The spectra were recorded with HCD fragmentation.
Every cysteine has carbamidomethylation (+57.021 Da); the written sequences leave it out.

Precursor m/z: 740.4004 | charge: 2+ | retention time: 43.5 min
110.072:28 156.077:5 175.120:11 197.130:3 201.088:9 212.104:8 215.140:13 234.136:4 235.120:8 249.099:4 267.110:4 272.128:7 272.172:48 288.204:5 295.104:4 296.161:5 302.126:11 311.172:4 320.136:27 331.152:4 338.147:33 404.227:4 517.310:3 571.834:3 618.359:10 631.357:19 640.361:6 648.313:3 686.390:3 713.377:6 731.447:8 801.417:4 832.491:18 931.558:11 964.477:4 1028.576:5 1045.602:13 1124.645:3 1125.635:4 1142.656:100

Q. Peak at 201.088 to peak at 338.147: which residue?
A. Taking the difference yields 137.059, in agreement with histidine (H), residue mass 137.059.

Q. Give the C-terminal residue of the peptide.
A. Arginine, symbol R.

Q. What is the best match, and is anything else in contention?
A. AEHPNVTLTISAAR
Assignment confidence: 0.99

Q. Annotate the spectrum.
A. immonium H = 110.072, y1 = 175.120, TL-H2O internal = 197.130, b2 = 201.088, PN internal = 212.104, TL internal = 215.140, HP internal = 235.120, EH-H2O internal = 249.099, EH internal = 267.110, PNV internal = 311.172, b3-H2O = 320.136, b3 = 338.147, y4 = 404.227, y5 = 517.310, y11^2+ = 571.834, y6 = 618.359, y12-H2O^2+ = 631.357, y12^2+ = 640.361, b6 = 648.313, y7 = 731.447, y8 = 832.491, y9 = 931.558, y10-NH3 = 1028.576, y10 = 1045.602, y11-H2O = 1124.645, y11-NH3 = 1125.635, y11 = 1142.656

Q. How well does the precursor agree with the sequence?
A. The error is +1.4 ppm relative to the theoretical m/z of 740.3993.

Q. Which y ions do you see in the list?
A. y1, y4, y5, y6, y7, y8, y9, y10, y11 and y12.

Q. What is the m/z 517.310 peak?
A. m/z 517.310 = y5; the last 5 residues (ISAAR), charge 1+.

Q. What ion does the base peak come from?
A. The identity of the m/z 1142.656 peak is y11: the last 11 residues (PNVTLTISAAR), charge 1+.